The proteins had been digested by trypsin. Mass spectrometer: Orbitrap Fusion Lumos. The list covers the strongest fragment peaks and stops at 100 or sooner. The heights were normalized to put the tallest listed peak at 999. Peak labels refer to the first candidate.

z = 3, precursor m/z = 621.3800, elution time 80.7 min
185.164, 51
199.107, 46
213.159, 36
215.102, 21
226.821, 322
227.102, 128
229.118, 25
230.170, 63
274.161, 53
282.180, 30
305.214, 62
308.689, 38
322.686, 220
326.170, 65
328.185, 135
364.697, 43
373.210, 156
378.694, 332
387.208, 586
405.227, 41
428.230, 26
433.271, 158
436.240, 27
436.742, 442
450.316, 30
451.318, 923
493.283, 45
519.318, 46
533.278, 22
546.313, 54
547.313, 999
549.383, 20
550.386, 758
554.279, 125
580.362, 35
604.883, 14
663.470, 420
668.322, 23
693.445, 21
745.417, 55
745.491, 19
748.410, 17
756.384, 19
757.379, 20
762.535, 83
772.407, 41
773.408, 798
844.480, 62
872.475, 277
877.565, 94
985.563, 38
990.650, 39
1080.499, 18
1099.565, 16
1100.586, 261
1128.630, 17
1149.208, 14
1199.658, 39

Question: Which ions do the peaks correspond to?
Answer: y1 +K[TMTpro] (451.318) | y2 +V (550.386) | y3 +L (663.470) | y4 +V (762.535) | y5 +D (877.565) | y6 +L (990.650) | b1 +[TMTpro]-Q (433.271) | b2 +N (547.313) | b4 +PE (773.408) | b5 +V (872.475) | b6 +L (985.563) | b7 +D (1100.586) | b8 +V (1199.658) | b4-NH3 (756.384) | a2 (519.318) | a4 (745.417) | a5 (844.480) | int. VL-CO (185.164) | int. PE-CO (199.107) | int. VL (213.159) | int. DV (215.102) | int. PE (227.102) | int. EV (229.118) | int. PEV (326.170) | int. VLD (328.185) | int. PEVLD (554.279) | intact tag (305.214)

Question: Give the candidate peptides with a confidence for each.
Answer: [TMTpro]-QNPEVLDVLVK[TMTpro]
Chance of being right: 99%